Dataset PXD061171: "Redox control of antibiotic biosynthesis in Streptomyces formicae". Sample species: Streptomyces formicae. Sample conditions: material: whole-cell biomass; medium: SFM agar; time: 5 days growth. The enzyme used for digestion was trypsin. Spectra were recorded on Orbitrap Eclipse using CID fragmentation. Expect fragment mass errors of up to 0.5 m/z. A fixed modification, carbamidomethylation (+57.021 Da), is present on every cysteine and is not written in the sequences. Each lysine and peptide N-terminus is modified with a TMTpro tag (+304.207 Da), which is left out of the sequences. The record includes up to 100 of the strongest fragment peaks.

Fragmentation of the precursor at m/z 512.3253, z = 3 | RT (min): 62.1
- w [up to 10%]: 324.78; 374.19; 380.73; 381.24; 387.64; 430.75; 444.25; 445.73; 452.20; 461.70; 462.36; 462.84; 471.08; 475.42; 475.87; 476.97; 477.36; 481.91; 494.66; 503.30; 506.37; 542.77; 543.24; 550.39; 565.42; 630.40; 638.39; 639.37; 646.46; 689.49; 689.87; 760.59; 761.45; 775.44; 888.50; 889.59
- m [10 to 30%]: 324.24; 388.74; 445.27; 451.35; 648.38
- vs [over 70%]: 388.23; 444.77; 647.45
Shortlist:
- VAYHLPVK	near certain
PTMs: only the fixed ones
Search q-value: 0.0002
Protein match: Transcriptional regulator, GntR family (KY5_5188, A0A291QFB4)
Neutral mass: 1533.954 Da
Assigned peaks: 324.24: y3++; 380.73: y4++; 388.23: b4++; 444.77: b5++; 451.35: y1; 452.20: y1 isotope; 475.42: b2; 542.77: b7++; 550.39: y2; 638.39: b3; 639.37: b3 isotope; 647.45: y3; 648.38: y3 isotope; 760.59: y4; 761.45: y4 isotope; 775.44: b4; 888.50: b5; 889.59: b5 isotope